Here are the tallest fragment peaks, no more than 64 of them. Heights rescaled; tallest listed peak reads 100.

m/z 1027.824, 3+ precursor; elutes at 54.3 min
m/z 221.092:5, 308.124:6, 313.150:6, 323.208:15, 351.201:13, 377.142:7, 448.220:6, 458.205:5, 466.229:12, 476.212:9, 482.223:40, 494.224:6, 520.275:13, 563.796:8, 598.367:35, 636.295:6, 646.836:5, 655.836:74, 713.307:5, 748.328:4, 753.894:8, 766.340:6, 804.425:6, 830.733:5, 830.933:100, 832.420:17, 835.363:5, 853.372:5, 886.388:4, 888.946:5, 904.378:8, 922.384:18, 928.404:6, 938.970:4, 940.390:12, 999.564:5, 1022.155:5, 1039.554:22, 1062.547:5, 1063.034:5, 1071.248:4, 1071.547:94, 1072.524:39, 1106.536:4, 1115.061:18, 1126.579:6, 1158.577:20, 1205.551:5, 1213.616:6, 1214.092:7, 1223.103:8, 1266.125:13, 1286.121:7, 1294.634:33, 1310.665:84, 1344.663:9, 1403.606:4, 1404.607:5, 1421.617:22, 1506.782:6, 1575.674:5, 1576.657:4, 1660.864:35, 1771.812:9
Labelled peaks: 598.367 -> y5 | 1039.554 -> y9 | 520.275 -> y9^2 | 1126.579 -> y10 +S | 563.796 -> y10^2 | 1213.616 -> y11 +S | 1310.665 -> y12 +P | 655.836 -> y12^2 | 1506.782 -> y14 +PV | 753.894 -> y14^2 | 1660.864 -> y16 +PG | 830.933 -> y16^2 | 938.970 -> y18^2 +TD | 1071.547 -> y21^2 +PPA | 1115.061 -> y22^2 +S | 1158.577 -> y23^2 +S | 1266.125 -> y25^2 +SQ | 1294.634 -> y26^2 +G | 221.092 -> b2 +YG | 308.124 -> b3 +S | 494.224 -> b5 +SV | 766.340 -> b8 +GSQ | 853.372 -> b9 +S | 940.390 -> b10 +S | 1205.551 -> b13 +PPA | 1421.617 -> b15 +TD | 1575.674 -> b17 +PG | 1771.812 -> b19 +PV | 646.836 -> y12-18^2 | 1062.547 -> y21-18^2 | 1063.034 -> y21-17^2 | 1106.536 -> y22-17^2 | 1214.092 -> y24-17^2 | 1286.121 -> y26-17^2 | 377.142 -> b4-18 | 476.212 -> b5-18 | 748.328 -> b8-18 | 835.363 -> b9-18 | 922.384 -> b10-18 | 1403.606 -> b15-18 | 1404.607 -> b15-17 | 466.229 -> a5 | 1022.155 -> prec-17^3 | 313.150 -> internal-PSQ | 351.201 -> internal-PGPV | 482.223 -> internal-PPATD | 636.295 -> internal-PSQEPP
Plausible peptides: {"YGSSVGSQSSPPATDPGPVPSSPSQEPPTKR": "99%"}
Modifications: none; Protein: UBX domain-containing protein 1 (LOC113830638, A0A061IF88); Protein positions: 179-209; Order not fixed by the main ion series: Y1-G2, S4-V5, S7-Q8, P11-A13, T14-D15, P16-G17, P18-V19, P23-E26, P27-R31

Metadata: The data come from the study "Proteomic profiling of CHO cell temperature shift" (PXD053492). Biological source: Cricetulus griseus. The sample: strain: CHO-K1 (monoclonal antibody producing); material: cells; medium: SFM-II; treatment: temperature shift to 31 °C. The protein sample was treated with trypsin for digestion. Instrument used: Orbitrap Eclipse. Fragmentation used: HCD.